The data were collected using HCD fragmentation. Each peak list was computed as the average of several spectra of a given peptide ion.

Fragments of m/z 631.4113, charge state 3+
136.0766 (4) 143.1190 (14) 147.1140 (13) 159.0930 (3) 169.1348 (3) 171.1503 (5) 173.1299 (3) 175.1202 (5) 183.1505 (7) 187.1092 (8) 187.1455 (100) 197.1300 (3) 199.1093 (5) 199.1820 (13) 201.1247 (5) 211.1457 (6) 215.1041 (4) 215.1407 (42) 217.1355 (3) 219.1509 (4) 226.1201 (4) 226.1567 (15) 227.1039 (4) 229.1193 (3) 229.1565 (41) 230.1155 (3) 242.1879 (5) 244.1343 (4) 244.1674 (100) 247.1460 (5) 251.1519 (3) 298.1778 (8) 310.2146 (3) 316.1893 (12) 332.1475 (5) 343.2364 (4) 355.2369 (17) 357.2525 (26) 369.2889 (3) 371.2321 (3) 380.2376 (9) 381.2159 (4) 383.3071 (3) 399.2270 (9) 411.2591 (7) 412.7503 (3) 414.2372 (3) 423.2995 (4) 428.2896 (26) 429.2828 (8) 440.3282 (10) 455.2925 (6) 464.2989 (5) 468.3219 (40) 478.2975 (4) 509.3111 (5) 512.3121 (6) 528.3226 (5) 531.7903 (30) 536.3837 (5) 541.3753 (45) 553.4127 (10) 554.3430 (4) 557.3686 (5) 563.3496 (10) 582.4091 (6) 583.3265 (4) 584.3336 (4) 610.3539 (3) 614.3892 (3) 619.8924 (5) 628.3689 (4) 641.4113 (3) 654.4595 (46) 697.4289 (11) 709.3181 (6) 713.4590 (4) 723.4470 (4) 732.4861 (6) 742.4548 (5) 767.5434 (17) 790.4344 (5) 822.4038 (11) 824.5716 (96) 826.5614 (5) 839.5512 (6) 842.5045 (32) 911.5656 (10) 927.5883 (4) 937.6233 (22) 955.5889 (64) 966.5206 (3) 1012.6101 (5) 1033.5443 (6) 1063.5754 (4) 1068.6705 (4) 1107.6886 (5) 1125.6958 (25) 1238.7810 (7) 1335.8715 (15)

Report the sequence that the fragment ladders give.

Precursor: m/z 631.4113; charge: 3+; neutral mass: 1891.212 Da.

y series, C-terminal residue first, counted from water plus a proton (19.018):
y1 147.1140: +128.0962 = K
y2 244.1674: +97.0534 = P
y3 357.2525: +113.0851 = L/I
y4 428.2896: +71.0371 = A
y5 541.3753: +113.0857 = L/I
y6 654.4595: +113.0842 = L/I
y7 767.5434: +113.0839 = L/I
y8 824.5716: +57.0282 = G
y(n) 1335.8715: +511.2999 = an unresolved gap
Interval from the last y ion to the full peptide (MH+): 556.35 = an unresolved gap

In the b series, reading runs from the N-terminus and begins at a proton (1.007):
b2 215.1407: +214.1334 = a mass that would fit L/I + T
b3 316.1893: +101.0486 = T
b5 557.3686: +241.1793 = a mass that would fit K + L/I
b(n) 842.5045: +285.1359 = a mass that would fit E + R, or V + W
b(n) 955.5889: +113.0844 = L/I
b(n) 1068.6705: +113.0816 = L/I
b(n) 1125.6958: +57.0253 = G
b(n) 1238.7810: +113.0852 = L/I

Together the steps give [214.1334]T[241.1793][285.1359]LLGLLLALPK, with each open stretch written as its mass. Mass does not tell L from I, so L stands for either.

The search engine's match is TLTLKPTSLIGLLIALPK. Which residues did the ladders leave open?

214.1334 = TL (calculated 214.132)
241.1793 = LK (calculated 241.179)
285.1359 = PTS (calculated 285.132)
Peptide mass: 1891.212 Da (calculated).

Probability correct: 99%
What each peak is: 187.1455 a2, 244.1674 y2, 824.5716 y8, 955.5889 b9, 654.4595 y6, 541.3753 y5, 215.1407 b2, 842.5045 b8, 428.2896 y4, 357.2525 y3, 1125.6958 b11, 767.5434 y7, 1335.8715 y13, 226.1567 y2-H2O, 147.1140 y1, 316.1893 b3, 563.3496 b11^2, 399.2270 int(PTSL), 298.1778 b3-H2O, 1238.7810 b12, 411.2591 b4-H2O, 183.1505 int(LP-CO), 211.1457 int(LP), 732.4861 y14^2, 512.3121 int(PTSLI), 839.5512 y16^2, 242.1879 int(LK), 201.1247 int(SL), 557.3686 b5, 619.8924 b12^2, 1107.6886 b11-H2O, 199.1093 int(PT), 554.3430 b11-H2O^2, 1068.6705 b10, 927.5883 a9, 478.2975 b9^2, 343.2364 int(TLK), 371.2321 int(SLIG), 197.1300 b2-H2O, 173.1299 int(SL-CO), 412.7503 b8-H2O^2, 414.2372 int(KPTS)